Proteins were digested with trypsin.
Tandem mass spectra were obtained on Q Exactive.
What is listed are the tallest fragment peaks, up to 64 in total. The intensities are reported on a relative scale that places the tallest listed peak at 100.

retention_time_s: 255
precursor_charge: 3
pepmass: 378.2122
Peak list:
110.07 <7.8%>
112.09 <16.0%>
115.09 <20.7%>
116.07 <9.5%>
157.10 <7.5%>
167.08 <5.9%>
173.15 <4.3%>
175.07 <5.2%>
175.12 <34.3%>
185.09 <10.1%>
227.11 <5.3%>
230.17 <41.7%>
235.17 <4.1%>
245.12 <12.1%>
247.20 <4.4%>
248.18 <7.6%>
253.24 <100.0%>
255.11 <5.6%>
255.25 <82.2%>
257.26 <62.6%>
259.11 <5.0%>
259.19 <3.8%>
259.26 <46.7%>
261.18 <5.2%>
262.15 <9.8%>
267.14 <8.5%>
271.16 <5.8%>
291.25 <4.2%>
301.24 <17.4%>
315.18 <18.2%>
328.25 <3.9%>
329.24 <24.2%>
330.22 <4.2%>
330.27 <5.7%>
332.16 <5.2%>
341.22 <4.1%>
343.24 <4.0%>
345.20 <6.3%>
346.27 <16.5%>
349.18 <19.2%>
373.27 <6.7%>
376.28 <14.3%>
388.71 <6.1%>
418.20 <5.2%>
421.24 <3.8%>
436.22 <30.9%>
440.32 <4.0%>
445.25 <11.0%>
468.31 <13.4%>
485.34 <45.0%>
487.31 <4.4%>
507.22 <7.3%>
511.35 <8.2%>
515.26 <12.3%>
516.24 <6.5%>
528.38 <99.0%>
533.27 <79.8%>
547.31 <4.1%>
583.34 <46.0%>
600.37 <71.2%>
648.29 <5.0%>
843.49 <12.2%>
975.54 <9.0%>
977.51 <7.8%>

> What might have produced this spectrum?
{"[TMT6plex]-VRDPSSSR": "very likely, 90%"}

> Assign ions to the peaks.
175.12,y1
262.15,y2
349.18,y3
436.22,y4
533.27,y5
267.14,y5++
648.29,y6
329.24,b1
485.34,b2
600.37,b3
245.12,y2-NH3
332.16,y3-NH3
418.20,y4-H2O
515.26,y5-H2O
516.24,y5-NH3
468.31,b2-NH3
583.34,b3-NH3
301.24,a1
112.09,R-NH3 immonium
230.17,tag ion